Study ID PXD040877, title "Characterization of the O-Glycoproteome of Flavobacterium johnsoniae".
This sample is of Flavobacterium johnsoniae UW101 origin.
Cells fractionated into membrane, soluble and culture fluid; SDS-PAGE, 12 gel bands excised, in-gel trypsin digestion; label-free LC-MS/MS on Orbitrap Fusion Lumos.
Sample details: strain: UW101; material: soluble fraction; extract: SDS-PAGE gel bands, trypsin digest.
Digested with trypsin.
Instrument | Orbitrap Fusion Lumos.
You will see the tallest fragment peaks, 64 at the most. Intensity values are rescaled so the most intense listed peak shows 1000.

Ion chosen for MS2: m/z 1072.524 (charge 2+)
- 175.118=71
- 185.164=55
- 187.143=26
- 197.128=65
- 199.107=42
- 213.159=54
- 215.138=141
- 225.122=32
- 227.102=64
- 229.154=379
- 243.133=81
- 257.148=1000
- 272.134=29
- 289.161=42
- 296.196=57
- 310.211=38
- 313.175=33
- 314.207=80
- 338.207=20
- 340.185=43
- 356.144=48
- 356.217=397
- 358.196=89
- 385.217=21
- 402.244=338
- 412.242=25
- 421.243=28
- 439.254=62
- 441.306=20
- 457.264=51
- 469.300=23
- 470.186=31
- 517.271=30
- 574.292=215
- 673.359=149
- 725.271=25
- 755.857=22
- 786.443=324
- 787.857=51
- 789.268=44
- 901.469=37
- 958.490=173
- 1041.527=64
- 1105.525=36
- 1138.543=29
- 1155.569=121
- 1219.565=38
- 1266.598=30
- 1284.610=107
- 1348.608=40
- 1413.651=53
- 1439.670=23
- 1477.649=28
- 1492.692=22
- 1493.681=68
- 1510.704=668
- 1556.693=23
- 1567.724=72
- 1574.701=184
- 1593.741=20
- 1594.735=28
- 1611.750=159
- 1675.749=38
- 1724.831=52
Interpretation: IE(+14.02)VITPEENM(+15.99)GDIVGDLNR [0.85]
Mods: methylation on E2 and oxidation on M10 | Calculated monoisotopic mass: 2143.0467 Da | Share of listed intensity explained: 89% | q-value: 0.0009 | Neutral mass: 2143.033 Da | Order not shown by the fragments: I1-E2
Fragment annotation: 175.12 is y1 | 289.16 is y2 | 402.24 is y3 | 517.27 is y4 | 574.29 is y5 | 673.36 is y6 | 786.44 is y7 | 901.47 is y8 | 958.49 is y9 | 1105.53 is y10 | 1219.57 is y11 | 1348.61 is y12 | 1477.65 is y13 | 1574.70 is y14 | 787.86 is y14++ | 1675.75 is y15 | 257.15 is b2 | 356.22 is b3 | 469.30 is b4 | 272.13 is y2-NH3 | 385.22 is y3-NH3 | 1041.53 is y10-CH4SO | 1155.57 is y11-CH4SO | 1284.61 is y12-CH4SO | 1413.65 is y13-CH4SO | 1510.70 is y14-CH4SO | 1556.69 is y14-H2O | 755.86 is y14-CH4SO++ | 1611.75 is y15-CH4SO | 1724.83 is y16-CH4SO | 338.21 is b3-H2O | 229.15 is a2 | 441.31 is a4 | 185.16 is internal-VI-CO | 187.14 is internal-IT-CO | 197.13 is internal-IT-H2O | 199.11 is internal-TP | 213.16 is internal-VI | 215.14 is internal-IT | 225.12 is internal-E(+14.02)V-H2O | 227.10 is internal-PE | 243.13 is internal-E(+14.02)V | 296.20 is internal-VIT-H2O | 314.21 is internal-VIT | 356.14 is internal-PEE | 457.26 is internal-E(+14.02)VIT | 470.19 is internal-PEEN